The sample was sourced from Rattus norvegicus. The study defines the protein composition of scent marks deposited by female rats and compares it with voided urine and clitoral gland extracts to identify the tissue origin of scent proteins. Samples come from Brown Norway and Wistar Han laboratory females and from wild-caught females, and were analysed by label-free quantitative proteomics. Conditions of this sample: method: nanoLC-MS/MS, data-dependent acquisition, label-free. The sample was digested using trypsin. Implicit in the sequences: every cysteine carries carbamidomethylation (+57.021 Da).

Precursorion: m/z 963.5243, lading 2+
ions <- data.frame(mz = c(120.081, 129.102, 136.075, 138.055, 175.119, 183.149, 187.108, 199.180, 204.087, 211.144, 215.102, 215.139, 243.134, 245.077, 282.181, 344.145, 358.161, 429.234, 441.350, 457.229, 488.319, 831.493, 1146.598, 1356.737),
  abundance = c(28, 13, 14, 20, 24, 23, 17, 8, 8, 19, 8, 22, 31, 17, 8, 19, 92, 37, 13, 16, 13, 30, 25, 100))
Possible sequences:
1. LEDVLPLAEDLTEILSR	almost certain, 99%
Elemental formula: C85H144N20O30; Intensity explained: 83%; Bonds covered: 8 of 16; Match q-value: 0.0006; Source protein: Vitamin D-binding protein (Gc, P04276); Neutral mass: 1925.034 Da
Labelled peaks: y1 +R (175.119), y4 +ILS (488.319), y7 +LTE (831.493), y10 +AED (1146.598), y12 +PL (1356.737), b2 +LE (243.134), b3 +D (358.161), b4 +V (457.229), a2 (215.139), a4 (429.234), internal LP-CO (183.149), internal DV-CO (187.108), internal LP (211.144), internal DV (215.102), internal ED (245.077), internal PLA (282.181), internal EDV (344.145)